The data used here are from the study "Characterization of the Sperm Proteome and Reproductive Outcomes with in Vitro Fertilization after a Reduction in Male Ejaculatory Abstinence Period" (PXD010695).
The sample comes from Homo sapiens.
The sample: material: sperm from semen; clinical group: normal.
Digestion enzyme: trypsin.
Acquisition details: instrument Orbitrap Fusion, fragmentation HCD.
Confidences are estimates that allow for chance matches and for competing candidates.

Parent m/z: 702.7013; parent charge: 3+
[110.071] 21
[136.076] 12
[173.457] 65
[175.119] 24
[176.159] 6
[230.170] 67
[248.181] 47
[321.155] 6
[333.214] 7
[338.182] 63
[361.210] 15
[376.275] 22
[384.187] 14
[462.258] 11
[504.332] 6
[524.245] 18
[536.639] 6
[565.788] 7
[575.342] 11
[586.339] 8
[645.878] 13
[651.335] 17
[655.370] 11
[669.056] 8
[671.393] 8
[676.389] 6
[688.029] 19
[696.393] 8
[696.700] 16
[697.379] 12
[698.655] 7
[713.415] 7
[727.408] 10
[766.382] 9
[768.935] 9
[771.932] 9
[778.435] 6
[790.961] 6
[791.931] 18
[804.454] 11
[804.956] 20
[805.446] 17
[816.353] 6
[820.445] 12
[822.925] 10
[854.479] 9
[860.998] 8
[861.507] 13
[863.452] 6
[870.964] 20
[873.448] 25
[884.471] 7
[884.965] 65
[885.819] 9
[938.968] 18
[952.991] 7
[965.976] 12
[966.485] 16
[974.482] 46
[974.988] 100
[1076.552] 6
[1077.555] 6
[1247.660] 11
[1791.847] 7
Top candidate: (tmt)-MTITEQK(tmt)YEGEYR (0.99)
Theoretical neutral mass: 2105.0869 Da | Error: -2.3 ppm | Share of listed intensity explained: 41% | Protein: ATP-binding cassette sub-family D member 3 (ABCD3, P28288) | Taxon: Homo sapiens | Observed mass: 2105.082 Da | Order not fixed by the main ion series: Q6-K7
Labelled peaks:
[110.071] 21 none
[136.076] 12 Imm-Y
[173.457] 65 none
[175.119] 24 y1
[176.159] 6 none
[230.170] 67 intact tag
[248.181] 47 none
[321.155] 6 y2-NH3
[333.214] 7 a1
[338.182] 63 y2
[361.210] 15 b1
[376.275] 22 none
[384.187] 14 none
[462.258] 11 b2
[504.332] 6 none
[524.245] 18 y4
[536.639] 6 none
[565.788] 7 none
[575.342] 11 b3
[586.339] 8 none
[645.878] 13 b7++
[651.335] 17 y8++
[655.370] 11 none
[669.056] 8 none
[671.393] 8 none
[676.389] 6 b4
[688.029] 19 none
[696.393] 8 none
[696.700] 16 precursor-H2O+++
[697.379] 12 none
[698.655] 7 none
[713.415] 7 none
[727.408] 10 b8++
[766.382] 9 y10++
[768.935] 9 none
[771.932] 9 none
[778.435] 6 int EQK(tmt)Y
[790.961] 6 none
[791.931] 18 b9++
[804.454] 11 none
[804.956] 20 none
[805.446] 17 none
[816.353] 6 y6
[820.445] 12 b10++
[822.925] 10 y11++
[854.479] 9 none
[860.998] 8 none
[861.507] 13 none
[863.452] 6 none
[870.964] 20 none
[873.448] 25 y12++
[884.471] 7 none
[884.965] 65 b11++
[885.819] 9 none
[938.968] 18 none
[952.991] 7 none
[965.976] 12 none
[966.485] 16 none
[974.482] 46 none
[974.988] 100 none
[1076.552] 6 none
[1077.555] 6 none
[1247.660] 11 none
[1791.847] 7 none